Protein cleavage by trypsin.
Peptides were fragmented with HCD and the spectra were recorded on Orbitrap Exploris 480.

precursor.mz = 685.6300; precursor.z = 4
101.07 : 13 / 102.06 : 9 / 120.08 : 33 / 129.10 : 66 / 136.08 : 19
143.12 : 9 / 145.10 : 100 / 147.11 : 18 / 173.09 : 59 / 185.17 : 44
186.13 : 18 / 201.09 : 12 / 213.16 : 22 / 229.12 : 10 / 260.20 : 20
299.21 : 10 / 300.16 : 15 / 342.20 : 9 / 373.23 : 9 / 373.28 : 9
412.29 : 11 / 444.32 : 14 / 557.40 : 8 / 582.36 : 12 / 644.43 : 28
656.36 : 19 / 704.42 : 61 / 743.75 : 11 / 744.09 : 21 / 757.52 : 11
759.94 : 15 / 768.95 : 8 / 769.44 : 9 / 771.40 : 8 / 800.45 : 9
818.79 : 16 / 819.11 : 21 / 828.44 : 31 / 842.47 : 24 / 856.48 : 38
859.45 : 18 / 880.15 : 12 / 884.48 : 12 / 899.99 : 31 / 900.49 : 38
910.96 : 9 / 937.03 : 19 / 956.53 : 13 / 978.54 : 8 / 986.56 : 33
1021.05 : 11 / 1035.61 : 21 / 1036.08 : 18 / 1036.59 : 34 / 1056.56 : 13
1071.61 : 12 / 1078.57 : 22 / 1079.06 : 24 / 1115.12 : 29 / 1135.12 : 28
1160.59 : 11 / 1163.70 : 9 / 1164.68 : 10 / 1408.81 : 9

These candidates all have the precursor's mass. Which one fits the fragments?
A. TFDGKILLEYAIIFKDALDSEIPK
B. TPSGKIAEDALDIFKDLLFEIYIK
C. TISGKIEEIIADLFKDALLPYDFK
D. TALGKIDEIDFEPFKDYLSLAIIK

Candidate D. In terms of matched b and y ions, the counts are 2 for A, 7 for B, 5 for C and 24 for D.

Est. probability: 0.99
Identified fragments: E immonium (102.06); F immonium (120.08); y1-H2O (129.10); Y immonium (136.08); a2 (145.10); y1 (147.11); b2 (173.09); internal-GK (186.13); internal-ID (229.12); y2 (260.20); internal-LGK (299.21); internal-PFK (373.23); y3 (373.28); internal-LGKI (412.29); y4 (444.32); y5 (557.40); y10²⁺ (582.36); y6 (644.43); y12²⁺ (704.42); y7 (757.52); y13-H2O²⁺ (759.94); y13²⁺ (768.95); a8 (800.45); y21³⁺ (818.79); b8 (828.44); y14²⁺ (842.47); y22³⁺ (856.48); y23³⁺ (880.15); y15²⁺ (899.99); y15²⁺ 13C (900.49); y16²⁺ (956.53); y17²⁺ (1021.05); y9 (1035.61); b10 (1056.56); y18²⁺ (1078.57); y19²⁺ (1135.12); y10 (1163.70)